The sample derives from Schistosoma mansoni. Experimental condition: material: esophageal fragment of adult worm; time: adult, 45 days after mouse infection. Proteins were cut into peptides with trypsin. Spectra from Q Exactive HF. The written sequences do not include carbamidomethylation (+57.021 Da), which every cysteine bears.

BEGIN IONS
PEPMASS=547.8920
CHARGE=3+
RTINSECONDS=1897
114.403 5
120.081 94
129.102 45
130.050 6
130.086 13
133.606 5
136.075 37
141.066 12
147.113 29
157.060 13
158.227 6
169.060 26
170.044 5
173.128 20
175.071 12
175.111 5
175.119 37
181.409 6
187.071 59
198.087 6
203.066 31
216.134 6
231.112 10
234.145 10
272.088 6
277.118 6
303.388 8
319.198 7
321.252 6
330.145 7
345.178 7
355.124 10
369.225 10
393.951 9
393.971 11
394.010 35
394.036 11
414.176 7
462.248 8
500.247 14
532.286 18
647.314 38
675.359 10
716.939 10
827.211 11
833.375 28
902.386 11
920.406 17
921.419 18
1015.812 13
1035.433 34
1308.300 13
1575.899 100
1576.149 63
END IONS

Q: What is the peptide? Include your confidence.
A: EGGEFSDSGEFHESK (very high, 99%)

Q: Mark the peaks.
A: 120.081 (immonium F); 129.102 (y1-H2O); 130.086 (y1-NH3); 147.113 (y1); 169.060 (b2-H2O); 187.071 (b2); 216.134 (y2-H2O); 234.145 (y2); 345.178 (y3-H2O); 355.124 (b4-H2O); 414.176 (internal-EFH); 500.247 (y4); 647.314 (y5); 833.375 (y7); 920.406 (y8); 1035.433 (y9)

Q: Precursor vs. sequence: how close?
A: The error is -3.0 ppm, given a calculated m/z of 547.8936.

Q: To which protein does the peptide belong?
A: Nucleosome assembly protein (A0A5K4F8R8), residues 10 to 24.